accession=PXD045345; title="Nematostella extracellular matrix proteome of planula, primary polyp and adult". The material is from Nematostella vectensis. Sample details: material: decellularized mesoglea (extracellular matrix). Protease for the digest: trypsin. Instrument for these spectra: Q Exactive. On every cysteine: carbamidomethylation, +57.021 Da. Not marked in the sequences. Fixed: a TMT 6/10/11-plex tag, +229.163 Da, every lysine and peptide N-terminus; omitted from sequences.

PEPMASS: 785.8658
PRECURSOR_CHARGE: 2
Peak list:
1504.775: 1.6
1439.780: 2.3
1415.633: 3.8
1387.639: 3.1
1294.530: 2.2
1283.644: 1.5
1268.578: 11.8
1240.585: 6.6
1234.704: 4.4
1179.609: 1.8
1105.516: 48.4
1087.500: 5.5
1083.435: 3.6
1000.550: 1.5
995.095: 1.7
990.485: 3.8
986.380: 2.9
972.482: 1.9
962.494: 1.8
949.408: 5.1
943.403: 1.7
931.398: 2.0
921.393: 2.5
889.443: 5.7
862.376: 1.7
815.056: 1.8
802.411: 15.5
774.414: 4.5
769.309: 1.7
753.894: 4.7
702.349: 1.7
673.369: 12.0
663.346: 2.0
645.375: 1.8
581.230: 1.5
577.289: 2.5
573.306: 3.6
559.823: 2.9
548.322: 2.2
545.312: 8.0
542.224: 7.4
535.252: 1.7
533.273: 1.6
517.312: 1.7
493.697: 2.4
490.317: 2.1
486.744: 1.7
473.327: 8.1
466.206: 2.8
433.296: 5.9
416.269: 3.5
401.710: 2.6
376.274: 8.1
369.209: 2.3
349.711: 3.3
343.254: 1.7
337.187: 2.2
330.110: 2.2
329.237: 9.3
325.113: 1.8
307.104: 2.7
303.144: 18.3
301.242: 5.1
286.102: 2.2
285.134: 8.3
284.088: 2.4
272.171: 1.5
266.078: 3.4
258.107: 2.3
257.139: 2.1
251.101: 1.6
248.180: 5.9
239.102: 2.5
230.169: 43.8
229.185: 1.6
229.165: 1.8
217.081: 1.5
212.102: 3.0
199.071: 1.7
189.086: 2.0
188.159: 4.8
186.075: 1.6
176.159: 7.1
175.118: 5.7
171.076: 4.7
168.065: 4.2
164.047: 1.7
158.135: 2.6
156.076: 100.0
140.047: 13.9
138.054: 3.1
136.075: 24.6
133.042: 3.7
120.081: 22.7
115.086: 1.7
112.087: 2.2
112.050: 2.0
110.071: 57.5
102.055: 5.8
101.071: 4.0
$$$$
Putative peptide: VSEQESTDYFH
Assignment confidence: 0.99
Modifications: only the fixed ones | Calculated mass: 1569.7150 Da | Bond coverage: 10 of 10 | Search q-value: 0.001 | Organism: Nematostella vectensis | Cleavage: one end was not made by the enzyme
Assigned peaks: {"101.071": "Imm-Q", "102.055": "Imm-E", "110.071": "Imm-H", "120.081": "Imm-F", "136.075": "Imm-Y", "156.076": "y1", "171.076": "internal ST-H2O", "189.086": "internal ST", "199.071": "internal SE-H2O", "217.081": "internal SE", "230.169": "cleaved tag", "258.107": "internal EQ", "285.134": "y2-H2O", "301.242": "a1", "303.144": "y2", "329.237": "b1", "416.269": "b2", "466.206": "y3", "517.312": "a3", "545.312": "b3", "581.230": "y4", "645.375": "a4", "673.369": "b4", "769.309": "y6", "774.414": "a5", "802.411": "b5", "889.443": "b6", "962.494": "a7", "972.482": "b7-H2O", "990.485": "b7", "1087.500": "b8-H2O", "1105.516": "b8", "1240.585": "a9", "1268.578": "b9"}